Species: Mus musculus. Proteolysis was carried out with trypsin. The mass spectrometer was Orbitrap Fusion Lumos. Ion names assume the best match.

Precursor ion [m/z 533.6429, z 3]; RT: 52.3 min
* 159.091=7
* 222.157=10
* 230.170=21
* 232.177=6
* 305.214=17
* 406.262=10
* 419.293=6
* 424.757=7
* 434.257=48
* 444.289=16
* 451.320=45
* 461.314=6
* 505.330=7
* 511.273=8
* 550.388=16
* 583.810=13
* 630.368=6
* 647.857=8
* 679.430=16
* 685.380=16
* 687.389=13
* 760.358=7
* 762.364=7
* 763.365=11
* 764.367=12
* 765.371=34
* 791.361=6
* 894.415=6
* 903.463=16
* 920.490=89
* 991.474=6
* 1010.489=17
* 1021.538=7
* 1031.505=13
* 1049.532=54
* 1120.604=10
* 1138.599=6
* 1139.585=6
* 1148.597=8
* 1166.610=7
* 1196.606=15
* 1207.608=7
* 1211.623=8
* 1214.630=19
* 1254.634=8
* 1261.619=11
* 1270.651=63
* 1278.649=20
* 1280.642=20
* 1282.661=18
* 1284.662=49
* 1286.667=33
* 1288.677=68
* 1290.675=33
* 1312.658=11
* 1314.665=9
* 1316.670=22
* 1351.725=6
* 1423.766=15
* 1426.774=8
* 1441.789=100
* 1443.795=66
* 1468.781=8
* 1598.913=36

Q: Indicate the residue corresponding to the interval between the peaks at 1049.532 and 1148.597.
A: Delta = 99.065; match: valine (V) (residue mass 99.068).

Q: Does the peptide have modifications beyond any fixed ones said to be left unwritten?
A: Yes, this peptide has a TMTpro tag on the N-terminus and a TMTpro tag on K8.

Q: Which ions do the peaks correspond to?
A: b5 920.49; b6 1049.53; y1 451.32; prec 1598.91; cleaved tag 305.21; y3 679.43; b5-NH3 903.46; y2 550.39; b3-NH3 687.39; y7-H2O 1120.60; b7 1148.60; imm W 159.09; a6 1021.54; b2-NH3 630.37; b1 461.31; y7 1138.60

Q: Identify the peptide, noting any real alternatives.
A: [TMTpro]-RWGTDEVK[TMTpro]
Confidence: high
Runners-up: none found

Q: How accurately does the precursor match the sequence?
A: Theoretical m/z 533.6431; mass error -0.3 ppm.

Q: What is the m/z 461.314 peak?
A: What appears at m/z 461.314 is b1, namely the first residue (R), charge 1+.